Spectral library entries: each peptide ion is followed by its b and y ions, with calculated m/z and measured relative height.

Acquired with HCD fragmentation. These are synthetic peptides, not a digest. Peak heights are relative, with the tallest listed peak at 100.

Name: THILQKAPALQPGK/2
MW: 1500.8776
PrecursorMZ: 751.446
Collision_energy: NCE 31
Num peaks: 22
147.113 10 y(1)
204.134 9 y(2)
239.114 60 b(2)
301.187 100 y(3)
352.198 55 b(3)
429.246 6 y(4)
465.282 15 b(4)
542.330 3 y(5)
593.341 15 b(5)
632.393 11 y(12)++
678.393 3 b(13)++
700.922 3 y(13)++
710.420 19 y(7)
721.436 8 b(6)
781.457 20 y(8)
792.473 18 b(7)
909.552 15 y(9)
1037.610 13 y(10)
1073.647 11 b(10)
1150.694 24 y(11)
1201.705 37 b(11)
1263.778 14 y(12)

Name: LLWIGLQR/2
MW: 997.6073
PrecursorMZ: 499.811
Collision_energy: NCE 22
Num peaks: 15
175.119 3 y(1)
227.175 54 b(2)
303.178 3 y(2)
386.727 67 y(6)++
413.255 38 b(3)
416.262 6 y(3)
443.269 8 y(7)++
473.283 80 y(4)
526.339 10 b(4)
583.360 2 b(5)
586.367 49 y(5)
696.444 1 b(6)
772.446 100 y(6)
824.503 1 b(7)
885.531 6 y(7)

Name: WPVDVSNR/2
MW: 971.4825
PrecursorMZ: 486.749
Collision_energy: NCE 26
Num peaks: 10
175.119 10 y(1)
284.139 9 b(2)
289.162 5 y(2)
376.194 30 y(3)
383.208 9 b(3)
393.709 80 y(7)++
475.262 19 y(4)
590.289 51 y(5)
689.358 39 y(6)
786.410 100 y(7)

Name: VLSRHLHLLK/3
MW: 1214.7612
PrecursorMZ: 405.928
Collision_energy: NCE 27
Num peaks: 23
147.113 21 y(1)
213.160 7 b(2)
228.650 1 b(4)++
255.674 6 y(4)++
260.197 14 y(2)
297.180 4 b(5)++
312.216 5 y(5)++
353.722 2 b(6)++
373.281 10 y(3)
380.745 1 y(6)++
422.251 46 b(7)++
456.293 4 b(4)
458.796 2 y(7)++
478.793 30 b(8)++
502.312 93 y(8)++
510.340 11 y(4)
535.335 8 b(9)++
558.854 100 y(9)++
593.352 12 b(5)
623.424 3 y(5)
706.436 10 b(6)
760.483 2 y(6)
843.495 4 b(7)

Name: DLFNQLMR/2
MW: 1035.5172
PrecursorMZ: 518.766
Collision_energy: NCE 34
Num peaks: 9
175.119 100 y(1)
229.118 46 b(2)
306.159 23 y(2)
376.187 5 b(3)
404.710 7 y(6)++
419.243 26 y(3)
547.302 33 y(4)
661.345 75 y(5)
808.413 79 y(6)

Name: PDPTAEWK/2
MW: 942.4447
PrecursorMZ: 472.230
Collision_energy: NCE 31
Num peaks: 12
147.113 8 y(1)
213.087 51 b(2)
333.192 34 y(2)
366.190 26 y(6)++
411.187 1 b(4)
462.235 7 y(3)
482.225 1 b(5)
533.272 16 y(4)
611.267 3 b(6)
634.320 21 y(5)
731.372 100 y(6)
846.399 19 y(7)

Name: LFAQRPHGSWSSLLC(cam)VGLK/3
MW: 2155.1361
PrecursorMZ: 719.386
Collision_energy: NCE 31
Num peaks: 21
147.113 32 y(1)
260.197 5 y(2)
261.160 35 b(2)
317.218 7 y(3)
425.738 6 b(7)++
497.764 11 b(9)++
576.317 11 y(5)
590.804 7 b(10)++
616.357 7 b(5)
634.320 9 b(11)++
689.401 9 y(6)
734.378 7 b(13)++
850.468 8 b(7)
889.518 20 y(8)
912.981 17 y(16)++
920.470 8 b(16)++
948.499 100 y(17)++
948.981 94 b(17)++
976.550 24 y(9)
1022.033 41 y(18)++
1162.629 7 y(10)

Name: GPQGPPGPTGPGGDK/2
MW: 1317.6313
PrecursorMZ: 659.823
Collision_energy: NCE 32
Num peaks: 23
147.113 9 y(1)
155.081 22 b(2)
262.140 3 y(2)
283.140 19 b(3)
319.161 3 y(3)
340.162 38 b(4)
437.214 8 b(5)
441.719 9 y(10)++
473.235 14 y(5)
490.246 60 y(11)++
530.257 20 y(6)
591.289 6 b(7)
631.305 17 y(7)
631.312 17 y(14)++
728.357 22 y(8)
785.379 30 y(9)
789.389 3 b(9)
846.410 4 b(10)
882.432 56 y(10)
979.484 95 y(11)
1036.506 100 y(12)
1164.564 10 y(13)
1172.533 4 b(14)

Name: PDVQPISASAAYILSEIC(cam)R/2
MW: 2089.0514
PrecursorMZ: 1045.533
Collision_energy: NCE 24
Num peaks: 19
213.087 15 b(2)
312.155 29 b(3)
440.214 100 b(4)
650.351 25 b(6)
664.308 15 y(5)
737.383 11 b(7)
777.392 19 y(6)
777.403 19 y(14)++
808.420 14 b(8)
825.930 21 y(15)++
890.476 28 y(7)
966.489 11 b(10)
1037.526 35 b(11)
1124.577 18 y(9)
1195.614 9 y(10)
1282.646 25 y(11)
1353.683 12 y(12)
1440.715 24 y(13)
1650.852 79 y(15)

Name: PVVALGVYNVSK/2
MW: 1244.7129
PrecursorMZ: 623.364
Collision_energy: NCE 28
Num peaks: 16
147.113 18 y(1)
197.128 100 b(2)
234.145 14 y(2)
296.197 53 b(3)
333.213 5 y(3)
367.234 59 b(4)
447.256 7 y(4)
480.318 20 b(5)
537.340 5 b(6)
610.320 20 y(5)
709.388 16 y(6)
766.409 88 y(7)
879.493 35 y(8)
950.531 58 y(9)
1049.599 84 y(10)
1148.667 10 y(11)

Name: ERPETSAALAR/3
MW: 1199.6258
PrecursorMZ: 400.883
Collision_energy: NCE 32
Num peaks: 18
175.119 66 y(1)
180.124 2 y(3)++
215.642 1 y(4)++
246.156 38 y(2)
286.151 15 b(2)
307.151 1 b(5)++
359.240 67 y(3)
383.204 7 b(3)
430.277 100 y(4)
501.314 52 y(5)
512.246 30 b(4)
588.346 24 y(6)
613.294 13 b(5)
689.394 2 y(7)
700.326 20 b(6)
771.363 11 b(7)
818.437 1 y(8)
842.400 4 b(8)